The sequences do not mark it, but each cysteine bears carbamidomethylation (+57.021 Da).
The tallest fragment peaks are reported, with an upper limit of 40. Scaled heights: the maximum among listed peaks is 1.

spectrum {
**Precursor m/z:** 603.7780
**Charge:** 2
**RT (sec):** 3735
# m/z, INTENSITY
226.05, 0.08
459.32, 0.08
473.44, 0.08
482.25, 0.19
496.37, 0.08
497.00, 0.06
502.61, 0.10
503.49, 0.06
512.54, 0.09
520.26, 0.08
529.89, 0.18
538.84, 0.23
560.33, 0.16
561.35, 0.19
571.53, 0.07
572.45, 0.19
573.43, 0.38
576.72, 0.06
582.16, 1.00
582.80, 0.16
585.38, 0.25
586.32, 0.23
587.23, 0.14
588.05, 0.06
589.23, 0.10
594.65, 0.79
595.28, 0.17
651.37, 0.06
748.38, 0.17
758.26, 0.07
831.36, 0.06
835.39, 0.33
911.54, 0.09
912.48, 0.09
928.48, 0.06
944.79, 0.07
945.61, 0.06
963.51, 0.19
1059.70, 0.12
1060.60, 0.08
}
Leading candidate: (carb)-SIQSDLDEEK
Probability correct: 75%
Precursor neutral mass: 1205.541 Da
Identified fragments:
ion	m/z
y4	520.26
y6	748.38
y7	835.39
y8	963.51
y8++	482.25
y9++	538.84
b4	459.32
y8-H2O++	473.44
y9-H2O++	529.89
b2-H2O	226.05
parent-H2O++	594.65

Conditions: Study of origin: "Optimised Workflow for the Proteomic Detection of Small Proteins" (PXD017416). Organism of origin: Bacillus subtilis subsp. subtilis str. 168. Conditions of this sample: strain: 168 trp+; material: cells; extract: Lys-C digest; method: LTQ Orbitrap Elite, CID. The experiment used CID for fragmentation. MS2 resolution: low (0.5 m/z tolerance).